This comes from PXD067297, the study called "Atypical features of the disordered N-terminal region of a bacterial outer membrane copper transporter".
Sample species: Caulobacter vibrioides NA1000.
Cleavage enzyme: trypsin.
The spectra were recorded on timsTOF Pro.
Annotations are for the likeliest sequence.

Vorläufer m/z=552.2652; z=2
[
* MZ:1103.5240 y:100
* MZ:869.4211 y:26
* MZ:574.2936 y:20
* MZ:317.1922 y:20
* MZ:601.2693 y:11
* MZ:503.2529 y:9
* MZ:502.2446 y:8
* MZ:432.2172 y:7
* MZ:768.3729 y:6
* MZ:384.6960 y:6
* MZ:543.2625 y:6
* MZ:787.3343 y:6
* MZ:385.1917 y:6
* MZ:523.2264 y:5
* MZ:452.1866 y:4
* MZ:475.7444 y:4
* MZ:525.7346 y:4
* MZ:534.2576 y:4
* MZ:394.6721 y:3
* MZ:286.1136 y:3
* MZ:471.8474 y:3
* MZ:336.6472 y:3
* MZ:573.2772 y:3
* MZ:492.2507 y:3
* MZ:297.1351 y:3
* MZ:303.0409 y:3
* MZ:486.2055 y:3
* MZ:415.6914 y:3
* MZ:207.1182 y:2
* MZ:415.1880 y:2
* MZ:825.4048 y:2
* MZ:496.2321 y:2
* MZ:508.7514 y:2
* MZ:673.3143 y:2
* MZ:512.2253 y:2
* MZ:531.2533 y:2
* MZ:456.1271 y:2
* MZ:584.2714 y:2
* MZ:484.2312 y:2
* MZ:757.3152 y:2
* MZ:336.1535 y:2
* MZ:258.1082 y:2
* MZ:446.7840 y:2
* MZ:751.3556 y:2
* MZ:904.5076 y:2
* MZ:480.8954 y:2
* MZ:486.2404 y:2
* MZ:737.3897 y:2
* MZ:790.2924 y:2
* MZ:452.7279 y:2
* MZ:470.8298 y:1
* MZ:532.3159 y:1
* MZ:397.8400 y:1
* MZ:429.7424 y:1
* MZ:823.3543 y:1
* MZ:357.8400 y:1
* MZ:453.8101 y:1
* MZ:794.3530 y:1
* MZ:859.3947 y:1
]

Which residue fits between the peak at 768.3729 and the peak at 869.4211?
They sit 101.0482 apart, and that matches threonine (T) (residue mass 101.0477).

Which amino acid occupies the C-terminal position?
It is arginine (R).

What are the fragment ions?
258.1082 (internal-AAD); 317.1922 (y3); 336.1535 (b3); 384.6960 (y7^2+); 415.1880 (y4-NH3); 432.2172 (y4); 452.1866 (internal-H[Carbamidomethyl]AAD); 503.2529 (y5); 508.7514 (y9^2+); 512.2253 (b4-H2O); 543.2625 (precursor-H2O^2+); 573.2772 (a5); 574.2936 (y6); 601.2693 (b5); 751.3556 (y7-NH3); 768.3729 (y7); 787.3343 (b7); 869.4211 (y8); 1103.5240 (precursor)

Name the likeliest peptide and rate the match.
1. SFTH[Carbamidomethyl]AADAAR (90%)

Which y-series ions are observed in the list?
y3, y4, y5, y6, y7, y8 and y9.

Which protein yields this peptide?
DUF883 domain-containing protein (CCNA_03674, A0A0H3CC69), residues 28 to 37.

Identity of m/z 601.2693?
Assignment for m/z 601.2693: b5, i.e. the first 5 residues (SFTHA), charge 1+.